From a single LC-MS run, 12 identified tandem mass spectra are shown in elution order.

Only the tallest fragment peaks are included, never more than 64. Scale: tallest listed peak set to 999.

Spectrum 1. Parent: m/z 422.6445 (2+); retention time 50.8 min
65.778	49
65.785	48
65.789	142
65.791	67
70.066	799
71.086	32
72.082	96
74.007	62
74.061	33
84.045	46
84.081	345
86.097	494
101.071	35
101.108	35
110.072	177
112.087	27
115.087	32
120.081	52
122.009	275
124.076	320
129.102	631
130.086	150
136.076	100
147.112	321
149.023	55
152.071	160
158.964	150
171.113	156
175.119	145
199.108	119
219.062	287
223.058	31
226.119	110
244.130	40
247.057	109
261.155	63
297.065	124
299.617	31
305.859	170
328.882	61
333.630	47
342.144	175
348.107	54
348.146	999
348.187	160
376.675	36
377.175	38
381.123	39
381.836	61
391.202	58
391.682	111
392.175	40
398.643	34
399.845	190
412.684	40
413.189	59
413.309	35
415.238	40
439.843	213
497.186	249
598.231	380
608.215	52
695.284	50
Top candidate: C[+45.9877]PTC[+45.9877]SNK
How sure: probable, 90%
Annotated peaks:
y6++	348.146
Imm-P	70.066
y1-H2O	129.102
y5	598.231
Imm-K-NH3	84.081
y1	147.112
a2	219.062
a1	122.009
y4	497.186
y3	348.187
PT-CO internal	171.113
y1-NH3	130.086
PT internal	199.108
b2	247.057
y2	261.155
b3	348.107
y6	695.284
y2-NH3	244.130
Imm-K	101.108
Imm-T	74.061
y5++	299.617

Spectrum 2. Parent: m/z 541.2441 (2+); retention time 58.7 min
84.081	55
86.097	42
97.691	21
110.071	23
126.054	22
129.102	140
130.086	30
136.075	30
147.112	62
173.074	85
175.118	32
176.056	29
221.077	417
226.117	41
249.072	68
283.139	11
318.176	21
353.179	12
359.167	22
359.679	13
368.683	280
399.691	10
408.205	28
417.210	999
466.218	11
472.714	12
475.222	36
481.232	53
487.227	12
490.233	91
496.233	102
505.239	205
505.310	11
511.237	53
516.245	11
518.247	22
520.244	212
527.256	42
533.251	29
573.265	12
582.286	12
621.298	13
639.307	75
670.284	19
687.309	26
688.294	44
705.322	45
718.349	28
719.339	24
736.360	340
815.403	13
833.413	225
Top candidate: C[+45.9877]VPPGTYGNK
How sure: probable, 90%
Annotated peaks:
y8++	417.210
a2	221.077
y7	736.360
y7++	368.683
y8	833.413
y1-H2O	129.102
y6	639.307
b2	249.072
y1	147.112
Imm-K-NH3	84.081
y1-NH3	130.086
Imm-Y	136.075
y7-H2O	718.349
y8-H2O++	408.205
y7-NH3	719.339
y3	318.176
y7-H2O++	359.679
y8-H2O	815.403
y6-H2O	621.298
y5	582.286
PPGTYG internal	573.265
PPGT internal	353.179
PPGTY internal	516.245

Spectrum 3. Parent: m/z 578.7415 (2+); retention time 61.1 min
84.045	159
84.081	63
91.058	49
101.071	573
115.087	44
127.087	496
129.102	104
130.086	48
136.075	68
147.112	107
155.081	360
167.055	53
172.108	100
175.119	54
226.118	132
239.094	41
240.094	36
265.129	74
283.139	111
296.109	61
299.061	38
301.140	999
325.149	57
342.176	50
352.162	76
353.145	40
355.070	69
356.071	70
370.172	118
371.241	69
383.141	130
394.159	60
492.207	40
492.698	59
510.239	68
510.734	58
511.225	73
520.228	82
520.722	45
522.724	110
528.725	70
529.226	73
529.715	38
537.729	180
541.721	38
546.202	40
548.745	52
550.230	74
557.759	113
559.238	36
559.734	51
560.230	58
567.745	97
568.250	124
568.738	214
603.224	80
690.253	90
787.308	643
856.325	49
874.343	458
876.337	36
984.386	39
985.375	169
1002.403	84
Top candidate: GPQSPSGYSC[+45.9877]K
How sure: probable, 90%
Annotated peaks:
y7	787.308
Imm-Q	101.071
a2	127.087
y8	874.343
b2	155.081
y9-NH3	985.375
Imm-Q-NH3	84.045
PQ internal	226.118
y3	383.141
b4	370.172
b3	283.139
y1	147.112
y1-H2O	129.102
y6	690.253
y9	1002.403
y5	603.224
b4-H2O	352.162
y10++	550.230
b3-H2O	265.129
Imm-Y	136.075
Imm-K-NH3	84.081
y2	296.109
y7++	394.159
y9-H2O++	492.698
a4	342.176
y8-H2O	856.325
y1-NH3	130.086
y4	546.202
PSGYS internal	492.207
b4-NH3	353.145
y9-H2O	984.386
y10-NH3++	541.721

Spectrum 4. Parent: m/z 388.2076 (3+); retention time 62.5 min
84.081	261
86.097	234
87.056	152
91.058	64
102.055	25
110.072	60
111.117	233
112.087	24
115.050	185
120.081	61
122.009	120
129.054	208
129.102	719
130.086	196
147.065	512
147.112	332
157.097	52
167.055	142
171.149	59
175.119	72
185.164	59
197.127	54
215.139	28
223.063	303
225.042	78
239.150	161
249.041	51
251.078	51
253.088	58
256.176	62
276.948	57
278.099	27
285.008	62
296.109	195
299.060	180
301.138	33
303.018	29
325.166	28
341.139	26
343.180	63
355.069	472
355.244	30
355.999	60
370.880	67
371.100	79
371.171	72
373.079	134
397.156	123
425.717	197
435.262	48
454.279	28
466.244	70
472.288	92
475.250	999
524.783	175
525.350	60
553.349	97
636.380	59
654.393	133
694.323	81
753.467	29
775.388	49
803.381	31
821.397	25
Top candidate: GGVVRPTVTC[+45.9877]K
How sure: probable, 90%
Annotated peaks:
y8++	475.250
y1-H2O	129.102
y1	147.112
Imm-K-NH3	84.081
y7++	425.717
y1-NH3	130.086
y2	296.109
b2	115.050
y9++	524.783
a2	87.056
y3	397.156
y6	694.323
y8-H2O++	466.244
VVR internal	355.244
VRPT internal	454.279
y2-H2O	278.099
Imm-R-NH3	112.087

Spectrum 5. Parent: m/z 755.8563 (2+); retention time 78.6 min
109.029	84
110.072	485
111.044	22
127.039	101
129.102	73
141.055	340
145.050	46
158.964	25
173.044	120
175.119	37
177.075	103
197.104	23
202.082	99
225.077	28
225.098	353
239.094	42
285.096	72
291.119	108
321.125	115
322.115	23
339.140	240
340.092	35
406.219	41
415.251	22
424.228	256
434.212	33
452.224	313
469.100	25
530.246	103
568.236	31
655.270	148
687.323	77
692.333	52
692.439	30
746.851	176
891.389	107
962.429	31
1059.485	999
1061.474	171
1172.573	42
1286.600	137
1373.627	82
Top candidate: HSNIPAHVSPC[+45.9877]FR
How sure: probable, 90%
Annotated peaks:
y9	1059.485
Imm-H	110.072
b2	225.098
b4	452.224
a4	424.228
b3	339.140
parent-H2O++	746.851
y5	655.270
y11	1286.600
b3-H2O	321.125
y7	891.389
y9++	530.246
SN internal	202.082
y12	1373.627
y12++	687.323
y10	1172.573
y1	175.119
b4-H2O	434.212
y4	568.236
y8	962.429
a2	197.104
b3-NH3	322.115

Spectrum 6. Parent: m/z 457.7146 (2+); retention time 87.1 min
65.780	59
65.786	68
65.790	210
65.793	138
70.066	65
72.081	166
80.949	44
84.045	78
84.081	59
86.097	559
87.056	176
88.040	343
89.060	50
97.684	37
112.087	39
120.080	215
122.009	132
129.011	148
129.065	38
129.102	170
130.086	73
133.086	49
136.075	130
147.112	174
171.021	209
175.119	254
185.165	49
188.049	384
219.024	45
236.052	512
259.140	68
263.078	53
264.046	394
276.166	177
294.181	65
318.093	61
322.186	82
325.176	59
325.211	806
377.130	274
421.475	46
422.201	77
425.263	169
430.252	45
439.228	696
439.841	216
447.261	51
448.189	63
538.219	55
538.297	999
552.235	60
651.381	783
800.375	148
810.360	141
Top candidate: NC[+45.9877]LVYTR
How sure: probable, 90%
Annotated peaks:
y4	538.297
y5	651.381
y3	439.228
Imm-L/I	86.097
a2	236.052
b2	264.046
b3	377.130
y1	175.119
y2	276.166
a1	87.056
Imm-V	72.081
y6	800.375
Imm-Y	136.075
y3-NH3	422.201
y2-NH3	259.140
Imm-R-NH3	112.087

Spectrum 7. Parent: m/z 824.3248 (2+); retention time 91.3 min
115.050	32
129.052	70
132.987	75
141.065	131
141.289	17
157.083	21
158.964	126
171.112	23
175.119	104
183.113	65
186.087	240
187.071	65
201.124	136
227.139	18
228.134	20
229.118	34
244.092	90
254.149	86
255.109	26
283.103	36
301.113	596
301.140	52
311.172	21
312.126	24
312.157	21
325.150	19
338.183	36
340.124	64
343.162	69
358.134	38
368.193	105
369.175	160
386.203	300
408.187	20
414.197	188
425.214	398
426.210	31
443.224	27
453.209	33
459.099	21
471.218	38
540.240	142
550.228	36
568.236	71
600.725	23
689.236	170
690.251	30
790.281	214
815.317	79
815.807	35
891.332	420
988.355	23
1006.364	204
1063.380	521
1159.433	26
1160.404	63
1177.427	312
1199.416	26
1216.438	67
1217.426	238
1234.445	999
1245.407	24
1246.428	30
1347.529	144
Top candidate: GGADLGNGDTTC[+45.9877]DSYR
How sure: probable, 90%
Annotated peaks:
y11	1234.445
b4	301.113
y9	1063.380
y7	891.332
y3	425.214
y10	1177.427
a5	386.203
b3	186.087
y11-NH3	1217.426
y6	790.281
y8	1006.364
b5	414.197
y5	689.236
y12	1347.529
y4	540.240
DL-CO internal	201.124
y1	175.119
GAD internal	244.092
parent-H2O++	815.317
b7-NH3	568.236
y11-H2O	1216.438
AD internal	187.071
y10-NH3	1160.404
b6	471.218
y2	338.183
b4-H2O	283.103
parent-NH3++	815.807
DL internal	229.118
b6-H2O	453.209
b2	115.050
a6	443.224
y8-H2O	988.355
LG internal	171.112
y3-NH3	408.187

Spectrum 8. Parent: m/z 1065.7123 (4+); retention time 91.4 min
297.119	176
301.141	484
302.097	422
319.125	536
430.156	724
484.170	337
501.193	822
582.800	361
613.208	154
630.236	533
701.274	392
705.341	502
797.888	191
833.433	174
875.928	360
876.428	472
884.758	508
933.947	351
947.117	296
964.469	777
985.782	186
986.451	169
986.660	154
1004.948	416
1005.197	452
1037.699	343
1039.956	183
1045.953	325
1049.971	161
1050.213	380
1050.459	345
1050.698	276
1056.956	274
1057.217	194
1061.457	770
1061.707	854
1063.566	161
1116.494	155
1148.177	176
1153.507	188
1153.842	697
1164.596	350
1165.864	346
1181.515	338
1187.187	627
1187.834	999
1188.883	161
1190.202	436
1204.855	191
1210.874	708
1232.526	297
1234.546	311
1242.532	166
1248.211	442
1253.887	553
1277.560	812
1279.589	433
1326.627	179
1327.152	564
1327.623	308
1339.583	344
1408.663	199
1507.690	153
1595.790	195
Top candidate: DEGQAEATNM[Oxidation]DEDADGKKEQTDDGVSVEDTVMKENVESK
How sure: probable, 90%
Annotated peaks:
parent-NH3++++ isotope	1061.707
b5	501.193
y35+++	1277.560
y8	964.469
parent-NH3++++	1061.457
b4	430.156
y33+++	1210.874
y31+++ isotope	1153.842
y32+++	1187.187
y34+++	1253.887
b6	630.236
y24+++	884.758
y6	705.341
y16++ isotope	876.428
b3	302.097
b7	701.274
y10++	582.800
y16++	875.928
y10	1164.596
b5-NH3	484.170
y12	1408.663
y14++	797.888
y31+++	1153.507
y24++	1326.627
y7	833.433
b6-NH3	613.208

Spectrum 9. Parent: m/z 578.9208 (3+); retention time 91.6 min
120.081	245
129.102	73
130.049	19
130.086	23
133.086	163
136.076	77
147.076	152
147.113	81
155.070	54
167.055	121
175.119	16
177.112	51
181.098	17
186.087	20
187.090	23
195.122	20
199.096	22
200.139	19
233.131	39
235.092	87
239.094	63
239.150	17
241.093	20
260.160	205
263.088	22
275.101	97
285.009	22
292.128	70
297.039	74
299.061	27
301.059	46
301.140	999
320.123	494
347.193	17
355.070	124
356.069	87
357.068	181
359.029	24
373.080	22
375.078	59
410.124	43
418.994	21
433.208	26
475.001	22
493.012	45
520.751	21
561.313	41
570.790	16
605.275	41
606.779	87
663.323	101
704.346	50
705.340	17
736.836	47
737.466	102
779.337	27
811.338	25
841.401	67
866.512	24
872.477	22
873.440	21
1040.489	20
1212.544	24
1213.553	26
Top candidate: IC[+45.9877]M[+15.9949]LGDAQHVEEAEK
How sure: probable, 90%
Annotated peaks:
y12++	663.323
y11++	606.779
a2	235.092
y1	147.113
y1-H2O	129.102
y7	841.401
y6	704.346
y13++	736.836
b3	410.124
y5	605.275
y14-CH4SO++	779.337
y11 isotope	1213.553
y14++	811.338
y11	1212.544
y1-NH3	130.086
b2	263.088
y9++	520.751
y9	1040.489
y3	347.193

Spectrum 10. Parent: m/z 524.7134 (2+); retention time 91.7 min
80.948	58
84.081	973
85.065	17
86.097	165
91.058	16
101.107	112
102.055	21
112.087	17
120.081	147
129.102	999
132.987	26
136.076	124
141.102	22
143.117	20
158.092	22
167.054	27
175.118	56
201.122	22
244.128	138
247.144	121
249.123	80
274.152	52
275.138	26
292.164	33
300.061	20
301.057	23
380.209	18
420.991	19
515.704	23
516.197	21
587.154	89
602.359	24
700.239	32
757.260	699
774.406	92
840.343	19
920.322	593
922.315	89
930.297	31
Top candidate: KYGLNC[+45.9877]C[+45.9877]R
How sure: probable, 90%
Annotated peaks:
Imm-K-NH3	84.081
y6	757.260
y7	920.322
Imm-L/I	86.097
Imm-Y	136.076
a1	101.107
y4	587.154
y1	175.118
b2-H2O	274.152
b2	292.164
y5	700.239
b2-NH3	275.138
parent-H2O++	515.704
y1-NH3	158.092
parent-NH3++	516.197
Imm-R-NH3	112.087

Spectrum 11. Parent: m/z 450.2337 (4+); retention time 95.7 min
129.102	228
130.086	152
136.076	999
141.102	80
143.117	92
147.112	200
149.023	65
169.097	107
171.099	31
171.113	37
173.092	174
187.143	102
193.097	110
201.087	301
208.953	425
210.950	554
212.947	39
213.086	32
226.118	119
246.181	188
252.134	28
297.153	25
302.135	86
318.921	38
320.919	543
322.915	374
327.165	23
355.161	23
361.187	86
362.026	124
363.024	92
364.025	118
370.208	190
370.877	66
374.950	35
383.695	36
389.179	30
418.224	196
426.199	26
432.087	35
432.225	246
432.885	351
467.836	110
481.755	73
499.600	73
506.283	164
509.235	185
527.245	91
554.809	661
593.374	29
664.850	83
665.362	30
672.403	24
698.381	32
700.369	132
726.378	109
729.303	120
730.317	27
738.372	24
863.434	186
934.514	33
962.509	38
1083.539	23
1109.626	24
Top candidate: AETPAGYPC[+45.9877]IRPIHVK
How sure: probable, 90%
Annotated peaks:
Imm-Y	136.076
y9++	554.809
b2	201.087
y1-H2O	129.102
y1	147.112
y9+++	370.208
y2	246.181
b6-H2O	509.235
a2	173.092
y8++	506.283
y1-NH3	130.086
y12++	700.369
PAG internal	226.118
PC[+45.9877]IRPI internal	726.378
PA internal	169.097
b6	527.245
b3	302.135
y11++	664.850
PA-CO internal	141.102
y13+++	499.600
y13++++	374.950
PAGY internal	389.179
y5	593.374
TPAG internal	327.165

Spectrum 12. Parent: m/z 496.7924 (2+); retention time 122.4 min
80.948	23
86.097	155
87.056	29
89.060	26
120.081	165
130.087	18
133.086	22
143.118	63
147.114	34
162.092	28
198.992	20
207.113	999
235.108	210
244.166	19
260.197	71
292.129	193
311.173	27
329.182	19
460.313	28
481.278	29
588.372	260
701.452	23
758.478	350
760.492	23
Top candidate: SFGIGASILK
How sure: confident, 99%
Annotated peaks:
a2	207.113
y8	758.478
y6	588.372
b2	235.108
b3	292.129
Imm-F	120.081
Imm-L/I	86.097
y2	260.197
y1	147.114
y4	460.313
y7	701.452
IGAS internal	329.182
y1-NH3	130.087

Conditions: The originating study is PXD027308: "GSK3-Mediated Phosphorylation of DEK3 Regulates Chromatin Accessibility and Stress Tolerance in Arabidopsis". Biological source: Arabidopsis thaliana. Conditions of this sample: material: seedling nuclei; time: 10 days old; genotype: DEK3 T313A-GFP (phospho-null); treatment: GFP immunoprecipitation; extract: anti-GFP pull-down of cross-linked nuclear extract. The digesting enzyme was trypsin. Recorded with HCD fragmentation (instrument: Q Exactive).